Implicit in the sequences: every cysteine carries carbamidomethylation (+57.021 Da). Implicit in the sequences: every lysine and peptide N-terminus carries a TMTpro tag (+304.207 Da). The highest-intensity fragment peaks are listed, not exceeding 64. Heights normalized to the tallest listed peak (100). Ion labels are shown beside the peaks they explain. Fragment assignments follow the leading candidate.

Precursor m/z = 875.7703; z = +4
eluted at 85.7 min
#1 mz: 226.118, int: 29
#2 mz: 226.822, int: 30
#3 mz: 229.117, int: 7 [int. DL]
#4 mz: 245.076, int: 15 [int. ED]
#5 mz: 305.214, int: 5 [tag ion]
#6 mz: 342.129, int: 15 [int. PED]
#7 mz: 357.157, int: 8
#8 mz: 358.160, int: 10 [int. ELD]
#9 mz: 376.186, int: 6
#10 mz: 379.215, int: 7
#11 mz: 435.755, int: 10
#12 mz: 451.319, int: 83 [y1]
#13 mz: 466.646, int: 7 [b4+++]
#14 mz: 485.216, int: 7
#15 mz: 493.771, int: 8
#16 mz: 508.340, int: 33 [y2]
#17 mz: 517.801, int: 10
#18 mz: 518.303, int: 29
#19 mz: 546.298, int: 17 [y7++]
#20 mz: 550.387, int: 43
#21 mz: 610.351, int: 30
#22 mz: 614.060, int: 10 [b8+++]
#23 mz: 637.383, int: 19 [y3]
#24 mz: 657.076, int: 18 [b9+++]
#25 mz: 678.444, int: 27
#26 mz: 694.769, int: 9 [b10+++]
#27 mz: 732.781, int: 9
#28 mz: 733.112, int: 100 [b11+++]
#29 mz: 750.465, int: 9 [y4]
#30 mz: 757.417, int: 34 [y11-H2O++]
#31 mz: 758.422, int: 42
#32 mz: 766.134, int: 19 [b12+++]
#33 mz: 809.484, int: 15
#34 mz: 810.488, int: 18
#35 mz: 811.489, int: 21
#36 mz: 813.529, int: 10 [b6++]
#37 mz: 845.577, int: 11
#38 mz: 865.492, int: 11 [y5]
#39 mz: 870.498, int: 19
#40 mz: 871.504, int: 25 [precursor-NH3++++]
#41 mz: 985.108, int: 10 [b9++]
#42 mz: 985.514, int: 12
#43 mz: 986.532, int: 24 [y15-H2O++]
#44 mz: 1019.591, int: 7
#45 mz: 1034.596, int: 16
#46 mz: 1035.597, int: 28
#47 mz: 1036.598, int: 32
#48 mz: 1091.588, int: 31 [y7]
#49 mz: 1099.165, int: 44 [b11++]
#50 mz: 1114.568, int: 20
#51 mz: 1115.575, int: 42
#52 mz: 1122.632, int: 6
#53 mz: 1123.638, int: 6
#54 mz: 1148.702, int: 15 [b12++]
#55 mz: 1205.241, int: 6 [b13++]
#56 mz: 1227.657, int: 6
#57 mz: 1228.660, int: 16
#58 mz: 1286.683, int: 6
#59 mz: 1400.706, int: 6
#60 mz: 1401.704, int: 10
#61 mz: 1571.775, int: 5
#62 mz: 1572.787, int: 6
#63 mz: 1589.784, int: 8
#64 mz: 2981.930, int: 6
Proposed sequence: KIKDLDITELDVLPEDLEGK - almost certain, 99%
Modifications: only the fixed ones
Molecular formula: C133[13C]28H271N27[15N]8O48
Calculated monoisotopic mass: 3499.0543 Da
Precursor mass error: -0.6 ppm
Backbone bonds with an ion: 13 of 19
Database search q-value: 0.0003
Protein match: DNA-directed RNA polymerase subunit beta (rpoB, Q6MJ09)
Position in protein: 296-315
Probably mixed in: GTFFLDEIGDTSPQMQVK/3 at m/z 874.46, with y2 550.387, b3 610.351, y3 678.444, y4 809.484, b5 870.498, y6 1034.596, b7 1114.568, b8 1227.657

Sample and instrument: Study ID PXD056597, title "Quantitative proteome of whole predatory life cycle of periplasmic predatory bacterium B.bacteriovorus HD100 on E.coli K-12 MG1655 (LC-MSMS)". Species of origin: Bdellovibrio bacteriovorus HD100. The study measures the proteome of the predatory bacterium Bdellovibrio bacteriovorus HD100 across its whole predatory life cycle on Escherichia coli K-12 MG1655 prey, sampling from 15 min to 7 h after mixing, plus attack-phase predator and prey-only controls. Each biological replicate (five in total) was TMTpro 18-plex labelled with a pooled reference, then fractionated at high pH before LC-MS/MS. The sample: strain: HD100 and K-12 MG1655; material: cell pellet; genotype: wild type; medium: Ca/HEPES buffer. Protease used: trypsin. The instrument used was Orbitrap Fusion Lumos.